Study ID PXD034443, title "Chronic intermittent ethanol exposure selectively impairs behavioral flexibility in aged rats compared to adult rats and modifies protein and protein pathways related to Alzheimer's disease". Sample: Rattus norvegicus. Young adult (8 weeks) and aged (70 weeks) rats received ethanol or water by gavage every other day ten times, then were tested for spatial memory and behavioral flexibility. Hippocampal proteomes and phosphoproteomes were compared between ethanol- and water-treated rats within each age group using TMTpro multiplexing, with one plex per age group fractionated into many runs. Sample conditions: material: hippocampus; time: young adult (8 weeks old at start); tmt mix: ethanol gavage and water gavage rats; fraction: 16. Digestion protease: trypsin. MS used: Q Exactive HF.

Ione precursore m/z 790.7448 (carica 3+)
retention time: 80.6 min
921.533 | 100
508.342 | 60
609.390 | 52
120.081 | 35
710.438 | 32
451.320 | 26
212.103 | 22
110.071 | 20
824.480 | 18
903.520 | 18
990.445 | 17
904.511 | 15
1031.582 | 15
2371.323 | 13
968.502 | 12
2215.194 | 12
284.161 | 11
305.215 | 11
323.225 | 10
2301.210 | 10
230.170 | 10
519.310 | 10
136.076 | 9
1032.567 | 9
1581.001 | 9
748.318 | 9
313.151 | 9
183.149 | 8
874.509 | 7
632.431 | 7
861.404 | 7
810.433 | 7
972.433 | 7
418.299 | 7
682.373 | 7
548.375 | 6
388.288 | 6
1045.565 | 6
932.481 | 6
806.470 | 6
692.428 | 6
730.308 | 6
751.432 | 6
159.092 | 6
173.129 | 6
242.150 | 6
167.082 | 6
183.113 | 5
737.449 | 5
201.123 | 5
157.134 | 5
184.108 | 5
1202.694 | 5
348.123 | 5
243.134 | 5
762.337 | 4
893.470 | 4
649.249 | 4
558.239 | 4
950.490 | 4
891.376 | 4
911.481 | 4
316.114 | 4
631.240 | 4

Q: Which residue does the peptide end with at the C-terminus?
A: Lysine, symbol K.

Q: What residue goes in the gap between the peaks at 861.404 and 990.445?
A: The gap amounts to 129.041; the matching residue is glutamate (E) at residue mass 129.043.

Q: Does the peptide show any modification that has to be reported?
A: Yes. Modification list: a TMTpro tag on K19.

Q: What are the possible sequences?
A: VTTMDAELEFAIQPNTTGK[TMTpro]
P(correct): 99%

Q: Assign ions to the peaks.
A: 120.081 (imm. F), 173.129 (a2), 183.113 (b2-H2O), 184.108 (int(PN-CO)), 201.123 (b2), 212.103 (int(PN)), 242.150 (int(IQ)), 243.134 (int(EL)), 284.161 (b3-H2O), 305.215 (whole tag), 313.151 (int(PNT)), 316.114 (int(DAE)), 348.123 (int(TMD)), 451.320 (y1), 508.342 (y2), 609.390 (y3), 692.428 (y4-H2O), 710.438 (y4), 730.308 (b7-H2O), 748.318 (b7), 806.470 (y5-H2O), 824.480 (y5), 861.404 (b8), 903.520 (y6-H2O), 904.511 (y6-NH3), 921.533 (y6), 972.433 (b9-H2O), 990.445 (b9), 1031.582 (y7-H2O), 1032.567 (y7-NH3)

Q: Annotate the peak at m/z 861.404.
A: Ion b8 is the peak at m/z 861.404: the first 8 residues (VTTMDAEL), charge 1+.